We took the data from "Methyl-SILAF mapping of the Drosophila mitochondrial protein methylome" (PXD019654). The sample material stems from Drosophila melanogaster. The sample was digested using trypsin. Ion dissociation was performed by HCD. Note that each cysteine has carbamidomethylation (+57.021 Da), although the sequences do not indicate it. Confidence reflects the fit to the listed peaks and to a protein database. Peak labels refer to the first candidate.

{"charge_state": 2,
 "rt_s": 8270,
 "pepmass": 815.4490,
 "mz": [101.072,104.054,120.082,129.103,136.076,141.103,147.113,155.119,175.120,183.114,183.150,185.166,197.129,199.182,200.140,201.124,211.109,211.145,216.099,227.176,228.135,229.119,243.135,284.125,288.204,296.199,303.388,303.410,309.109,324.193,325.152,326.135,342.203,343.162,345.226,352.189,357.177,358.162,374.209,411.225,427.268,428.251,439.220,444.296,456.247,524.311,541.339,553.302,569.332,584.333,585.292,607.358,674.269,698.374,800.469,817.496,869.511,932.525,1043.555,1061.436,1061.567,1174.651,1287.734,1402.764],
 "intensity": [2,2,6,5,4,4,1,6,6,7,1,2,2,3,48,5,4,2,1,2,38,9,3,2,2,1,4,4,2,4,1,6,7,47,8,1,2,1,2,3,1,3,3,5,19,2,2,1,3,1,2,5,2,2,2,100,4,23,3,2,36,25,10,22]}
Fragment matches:
ion	m/z
y(1) +R	175.12
y(2) +L	288.20
y(3) +G	345.23
y(4) +V	444.30
y(5) +Y	607.36
y(7) +PL	817.50
y(8) +D	932.53
y(9) +E	1061.57
y(10) +L	1174.65
y(11) +L	1287.73
y(12) +D	1402.76
b(2) +NI	228.14
b(3) +D	343.16
b(4) +L	456.25
b(5) +L	569.33
b(6) +E	698.37
y(4)-17	427.27
y(7)-17	800.47
y(9)-18	1043.56
b(2)-17	211.11
b(3)-18	325.15
b(3)-17	326.14
b(4)-17	439.22
a(2)	200.14
a(4)	428.25
a(5)	541.34
internal-PL-28	183.15
internal-LL-28	199.18
internal-ID-28	201.12
internal-PL	211.15
internal-LL	227.18
internal-ID	229.12
internal-LE	243.14
internal-IDL	342.20
internal-LED	358.16
internal-PLY	374.21
immonium Y	136.08
Sequence: NIDLLEDPLYVGLR 0.99
Formula: C74H120N18O23; Calculated mass: 1628.8774 Da; Error: +3.7 ppm; Cleavages seen: 11 of 13; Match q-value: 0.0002; Protein: Malic enzyme (Men-b, E1JIZ4); Measured neutral mass: 1628.883 Da; Specificity: one end was not made by the enzyme